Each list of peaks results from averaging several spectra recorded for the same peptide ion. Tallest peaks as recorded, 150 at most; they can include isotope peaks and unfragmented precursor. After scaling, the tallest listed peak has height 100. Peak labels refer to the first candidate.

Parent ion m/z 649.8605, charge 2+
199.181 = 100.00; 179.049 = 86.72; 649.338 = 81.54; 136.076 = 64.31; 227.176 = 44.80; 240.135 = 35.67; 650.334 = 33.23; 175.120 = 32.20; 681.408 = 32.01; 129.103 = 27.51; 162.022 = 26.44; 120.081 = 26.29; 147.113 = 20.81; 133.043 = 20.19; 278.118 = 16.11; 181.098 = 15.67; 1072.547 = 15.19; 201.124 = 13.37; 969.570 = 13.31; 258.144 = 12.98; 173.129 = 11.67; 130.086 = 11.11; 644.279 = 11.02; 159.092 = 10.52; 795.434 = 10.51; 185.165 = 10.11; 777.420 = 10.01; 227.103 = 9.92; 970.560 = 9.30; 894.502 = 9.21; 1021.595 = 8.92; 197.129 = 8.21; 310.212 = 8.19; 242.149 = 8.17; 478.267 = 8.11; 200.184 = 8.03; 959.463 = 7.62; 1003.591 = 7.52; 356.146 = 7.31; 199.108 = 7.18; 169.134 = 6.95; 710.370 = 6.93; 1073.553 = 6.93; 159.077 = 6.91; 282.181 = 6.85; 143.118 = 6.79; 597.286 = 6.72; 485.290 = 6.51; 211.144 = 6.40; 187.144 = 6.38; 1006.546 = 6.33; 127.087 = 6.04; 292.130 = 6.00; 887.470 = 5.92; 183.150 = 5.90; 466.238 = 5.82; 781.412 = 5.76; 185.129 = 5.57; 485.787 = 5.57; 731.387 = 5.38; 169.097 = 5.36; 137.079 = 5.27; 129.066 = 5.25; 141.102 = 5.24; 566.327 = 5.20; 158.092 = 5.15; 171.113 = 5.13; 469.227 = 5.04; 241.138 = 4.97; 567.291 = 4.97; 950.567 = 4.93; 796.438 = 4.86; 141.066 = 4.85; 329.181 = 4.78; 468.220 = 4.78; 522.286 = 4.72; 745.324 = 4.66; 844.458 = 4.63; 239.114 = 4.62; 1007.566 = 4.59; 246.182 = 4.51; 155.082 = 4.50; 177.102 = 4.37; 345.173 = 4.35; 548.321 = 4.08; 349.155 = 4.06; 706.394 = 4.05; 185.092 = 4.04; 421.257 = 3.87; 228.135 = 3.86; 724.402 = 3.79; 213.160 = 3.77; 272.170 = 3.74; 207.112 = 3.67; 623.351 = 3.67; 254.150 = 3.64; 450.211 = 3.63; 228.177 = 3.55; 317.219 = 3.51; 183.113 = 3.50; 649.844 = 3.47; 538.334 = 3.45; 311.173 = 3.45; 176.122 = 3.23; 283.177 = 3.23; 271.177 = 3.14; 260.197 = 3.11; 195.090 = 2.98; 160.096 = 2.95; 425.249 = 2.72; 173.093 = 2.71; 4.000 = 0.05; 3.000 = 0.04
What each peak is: 179.049 y1 +C(cam), 278.118 y2 +V, 349.155 y3 +A, 644.279 y6 +HGT, 745.324 y7 +T, 959.463 y9 +TL, 1072.547 y10 +L, 227.176 b2 +LI, 950.567 b9, 1021.595 b10 +A, 1003.591 b10-H2O, 199.181 a2, 329.181 internal GTAV, 133.043 imm C(cam), 200.184 a2 M+1, 228.177 b2 M+1, 1073.553 y10 M+1
Shortlist:
#1 LILTLTHGTAVC(cam) | confident, 99%
Mods: carbamidomethylation on C12
Formula: C57H99N15O17S
Residues whose order the peaks leave open: T4-L5, H7-T9

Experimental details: The sample was taken from Escherichia coli. Frag. method: HCD.